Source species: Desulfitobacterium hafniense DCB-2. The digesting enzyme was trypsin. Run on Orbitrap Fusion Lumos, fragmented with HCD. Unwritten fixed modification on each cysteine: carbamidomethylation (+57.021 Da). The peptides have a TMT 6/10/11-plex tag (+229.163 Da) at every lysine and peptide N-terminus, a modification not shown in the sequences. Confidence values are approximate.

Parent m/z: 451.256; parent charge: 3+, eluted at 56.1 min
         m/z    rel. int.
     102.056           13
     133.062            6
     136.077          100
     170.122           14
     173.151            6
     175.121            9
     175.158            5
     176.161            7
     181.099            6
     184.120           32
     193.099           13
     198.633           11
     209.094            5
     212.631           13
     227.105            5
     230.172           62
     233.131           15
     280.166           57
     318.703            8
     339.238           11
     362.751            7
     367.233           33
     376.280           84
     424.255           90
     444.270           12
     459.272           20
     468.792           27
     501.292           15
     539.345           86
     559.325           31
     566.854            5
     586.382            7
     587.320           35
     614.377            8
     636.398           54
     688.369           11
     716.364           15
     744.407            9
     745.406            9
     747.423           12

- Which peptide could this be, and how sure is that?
  * HGYEPYK: firm

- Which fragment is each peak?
  102.056 immonium E, 136.077 immonium Y, 184.120 b1^2+, 209.094 EP-H2O internal, 212.631 b2^2+, 227.105 EP internal, 230.172 tag ion, 318.703 y3^2+, 339.238 a1, 367.233 b1, 376.280 y1, 424.255 b2, 539.345 y2, 559.325 a3, 587.320 b3, 636.398 y3, 688.369 a4, 716.364 b4